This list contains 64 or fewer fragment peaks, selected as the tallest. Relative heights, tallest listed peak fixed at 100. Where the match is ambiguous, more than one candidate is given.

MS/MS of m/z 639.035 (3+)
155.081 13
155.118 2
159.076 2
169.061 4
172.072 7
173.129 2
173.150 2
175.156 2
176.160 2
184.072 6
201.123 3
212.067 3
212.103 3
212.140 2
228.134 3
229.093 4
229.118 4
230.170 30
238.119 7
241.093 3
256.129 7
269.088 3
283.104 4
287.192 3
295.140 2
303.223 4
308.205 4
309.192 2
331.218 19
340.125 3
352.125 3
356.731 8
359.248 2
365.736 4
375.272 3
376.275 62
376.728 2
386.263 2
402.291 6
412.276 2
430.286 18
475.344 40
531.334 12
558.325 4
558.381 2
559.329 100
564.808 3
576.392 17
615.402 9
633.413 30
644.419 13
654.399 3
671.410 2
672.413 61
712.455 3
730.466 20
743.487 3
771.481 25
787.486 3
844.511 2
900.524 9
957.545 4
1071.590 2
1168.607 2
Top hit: (tmt)-TVEIVEGNGGPGTVK(tmt), 99%
Formula: C78[13C]8H145N19[15N]2O27
Calculated mass: 1914.0828 Da
Bonds covered: 14 of 14
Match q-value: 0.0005
Order not shown by the fragments: none
Labelled peaks: 155.081 int GP, 159.076 int GT, 172.072 int GN, 173.129 int TV-CO, 201.123 int TV, 212.103 int GGP, 229.093 int GNG, 229.118 int VE, 230.170 intact tag, 238.119 int PGT-H2O, 256.129 int PGT, 303.223 a_1, 308.205 y_4-H2O(2+), 331.218 b_1, 356.731 y_5-H2O(2+), 359.248 y_1-NH3, 365.736 y_5(2+), 376.275 y_1, 402.291 a_2, 412.276 b_2-H2O, 430.286 b_2, 475.344 y_2, 531.334 a_3, 558.381 y_3-H2O, 559.329 b_3, 576.392 y_3, 615.402 y_4-H2O, 633.413 y_4, 644.419 a_4, 654.399 b_4-H2O, 672.413 b_4, 712.455 y_5-H2O, 730.466 y_5, 743.487 a_5, 771.481 b_5, 787.486 y_6, 844.511 y_7, 900.524 b_6, 957.545 b_7, 1071.590 b_8, 1168.607 b_10-NH3

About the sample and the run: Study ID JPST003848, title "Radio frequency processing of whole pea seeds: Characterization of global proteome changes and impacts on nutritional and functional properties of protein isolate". The sample comes from Lathyrus oleraceus subsp. oleraceus. The sample: material: seed protein isolate. The digesting enzyme was trypsin. Spectra were recorded on Q Exactive using HCD fragmentation.